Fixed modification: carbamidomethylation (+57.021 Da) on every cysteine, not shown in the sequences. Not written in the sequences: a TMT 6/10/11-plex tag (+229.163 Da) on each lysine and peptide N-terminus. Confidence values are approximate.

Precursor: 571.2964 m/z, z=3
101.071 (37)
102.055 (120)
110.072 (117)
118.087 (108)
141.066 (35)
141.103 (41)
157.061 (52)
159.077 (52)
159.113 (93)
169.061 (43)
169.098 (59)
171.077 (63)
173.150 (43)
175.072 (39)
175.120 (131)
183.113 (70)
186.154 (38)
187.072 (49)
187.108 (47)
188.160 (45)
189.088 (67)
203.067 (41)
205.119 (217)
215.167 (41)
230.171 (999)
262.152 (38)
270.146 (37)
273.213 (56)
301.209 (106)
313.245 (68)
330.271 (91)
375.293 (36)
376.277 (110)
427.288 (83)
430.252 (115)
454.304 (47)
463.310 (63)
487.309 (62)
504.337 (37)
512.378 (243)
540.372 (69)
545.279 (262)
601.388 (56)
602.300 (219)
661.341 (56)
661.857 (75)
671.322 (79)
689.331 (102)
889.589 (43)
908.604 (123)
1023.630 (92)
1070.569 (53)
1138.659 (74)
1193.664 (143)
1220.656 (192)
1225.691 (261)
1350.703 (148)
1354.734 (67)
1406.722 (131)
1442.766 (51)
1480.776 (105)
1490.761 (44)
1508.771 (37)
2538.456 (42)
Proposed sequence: AEDGSSSKEGTSV (99%)
Calculated monoisotopic mass: 1710.8678 Da
Error: -0.2 ppm
Bond coverage: 9 of 12
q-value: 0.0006
From protein: Ribosome-binding protein 1 (RRBP1, Q9P2E9)
Species: Homo sapiens
Peak identities: {"102.055": "immonium E", "118.087": "y1", "187.108": "y2-18", "205.119": "y2", "230.171": "tag ion", "273.213": "a1", "301.209": "b1", "430.252": "b2", "545.279": "b3", "602.300": "b4", "661.341": "a5", "671.322": "b5-18", "689.331": "b5", "1220.656": "b8", "1406.722": "b10"}

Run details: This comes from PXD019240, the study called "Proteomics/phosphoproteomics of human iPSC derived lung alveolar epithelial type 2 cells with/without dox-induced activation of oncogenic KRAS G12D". Sample origin: Homo sapiens. The sample: strain: iPSC line with NKX2-1 GFP and SFTPC tdTomato reporters; material: iPSC-derived alveolar epithelial type 2 cells; genotype: doxycycline-inducible KRAS G12D in AAVS1; extract: whole proteome; tmt mix: doxycycline vs vehicle. Protease used: trypsin. What were the spectra measured on? Q Exactive HF-X. Peaks come from MaxQuant's processed lists, in which most multiply charged fragments are given as 1+.